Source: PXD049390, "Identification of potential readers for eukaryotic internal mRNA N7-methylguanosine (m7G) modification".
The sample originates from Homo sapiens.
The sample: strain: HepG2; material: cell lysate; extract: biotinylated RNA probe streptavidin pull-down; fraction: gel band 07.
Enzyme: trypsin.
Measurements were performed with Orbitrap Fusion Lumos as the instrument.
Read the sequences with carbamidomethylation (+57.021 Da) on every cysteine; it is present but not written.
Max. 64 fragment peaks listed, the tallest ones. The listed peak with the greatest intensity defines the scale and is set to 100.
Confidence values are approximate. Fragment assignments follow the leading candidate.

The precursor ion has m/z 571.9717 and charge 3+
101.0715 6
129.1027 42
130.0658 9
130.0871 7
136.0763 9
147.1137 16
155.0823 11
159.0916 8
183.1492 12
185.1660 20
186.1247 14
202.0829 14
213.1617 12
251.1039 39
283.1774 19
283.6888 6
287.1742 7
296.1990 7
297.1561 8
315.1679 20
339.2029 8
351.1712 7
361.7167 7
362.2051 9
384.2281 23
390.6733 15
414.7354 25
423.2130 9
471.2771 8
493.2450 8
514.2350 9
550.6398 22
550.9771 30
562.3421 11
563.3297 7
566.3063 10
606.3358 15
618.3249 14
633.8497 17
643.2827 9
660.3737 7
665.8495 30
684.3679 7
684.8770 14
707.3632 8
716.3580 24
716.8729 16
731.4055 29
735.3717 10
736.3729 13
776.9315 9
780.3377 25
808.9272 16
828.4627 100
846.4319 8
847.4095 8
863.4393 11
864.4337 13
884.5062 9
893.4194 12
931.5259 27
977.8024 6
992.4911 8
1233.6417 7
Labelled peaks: 147.1137 -> y1 +K, 351.1712 -> y3 +GM[+15.9949], 514.2350 -> y4 +Y, 643.2827 -> y5 +E, 780.3377 -> y6 +H, 390.6733 -> y6++, 893.4194 -> y7 +L, 992.4911 -> y8 +V, 1233.6417 -> y10 +IQ, 665.8495 -> y11++ +P, 808.9272 -> y14++ +GKT, 155.0823 -> b2 +PG, 283.1774 -> b3 +K, 384.2281 -> b4 +T, 361.7167 -> b7++ +PIQ, 129.1027 -> y1-H2O, 130.0871 -> y1-NH3, 287.1742 -> y3-CH4SO, 633.8497 -> y11-CH4SO++, 707.3632 -> y12-H2O++, 776.9315 -> y14-CH4SO++, 550.6398 -> precursor-CH4SO+++, 566.3063 -> precursor-NH3+++, 339.2029 -> int(PIQ), 101.0715 -> immonium Q, 136.0763 -> immonium Y, 550.9771 -> precursor-CH4SO+++ isotope
First choice: PGKTPIQVLHEYGM[+15.9949]K
Conf.: 99%
Monoisotopic mass: 1712.8920 Da
Precursor error: +0.8 ppm
Matched intensity: 40%
Cleavages seen: 12 of 14
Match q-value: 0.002
Protein: Interferon-inducible double-stranded RNA-dependent protein kinase activator A (PRKRA, O75569)
Residues: 31-45